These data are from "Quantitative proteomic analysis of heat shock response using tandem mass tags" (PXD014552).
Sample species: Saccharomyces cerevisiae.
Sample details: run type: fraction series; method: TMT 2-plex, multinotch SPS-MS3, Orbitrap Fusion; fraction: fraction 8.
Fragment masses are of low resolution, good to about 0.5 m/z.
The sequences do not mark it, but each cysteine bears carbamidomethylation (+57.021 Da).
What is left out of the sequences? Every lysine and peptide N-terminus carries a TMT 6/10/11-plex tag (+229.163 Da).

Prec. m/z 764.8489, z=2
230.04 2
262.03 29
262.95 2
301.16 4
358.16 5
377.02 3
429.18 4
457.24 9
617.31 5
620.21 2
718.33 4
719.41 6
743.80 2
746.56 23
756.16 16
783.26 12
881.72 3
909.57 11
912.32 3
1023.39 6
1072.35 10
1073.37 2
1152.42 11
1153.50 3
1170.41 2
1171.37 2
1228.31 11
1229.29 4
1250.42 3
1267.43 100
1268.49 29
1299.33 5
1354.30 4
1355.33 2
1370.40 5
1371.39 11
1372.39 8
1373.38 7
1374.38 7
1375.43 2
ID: AGVCEYNEDSR 99%
Modified residues: only the fixed ones; Elemental formula: C59[13C]4H98N17[15N]O24S; Matched intensity: 71%; Backbone bonds with an ion: 9 of 10; Protein: 26S proteasome regulatory subunit RPN13 (RPN13, O13563); Location: 12-22; Neutral mass: 1527.683 Da; Stretches of unproven order: S10-R11
Ions assigned:
230.04 2 unknown
262.03 29 y2
262.95 2 unknown
301.16 4 b1
358.16 5 b2
377.02 3 y3
429.18 4 a3
457.24 9 b3
617.31 5 b4
620.21 2 y5
718.33 4 a5
719.41 6 unknown
743.80 2 unknown
746.56 23 unknown
756.16 16 unknown
783.26 12 y6
881.72 3 unknown
909.57 11 b6
912.32 3 y7
1023.39 6 b7
1072.35 10 y8
1073.37 2 y8 M+1
1152.42 11 b8
1153.50 3 unknown
1170.41 2 unknown
1171.37 2 y9
1228.31 11 y10
1229.29 4 y10 M+1
1250.42 3 b9-NH3
1267.43 100 b9
1268.49 29 b9 M+1
1299.33 5 unknown
1354.30 4 unknown
1355.33 2 unknown
1370.40 5 unknown
1371.39 11 unknown
1372.39 8 unknown
1373.38 7 unknown
1374.38 7 unknown
1375.43 2 unknown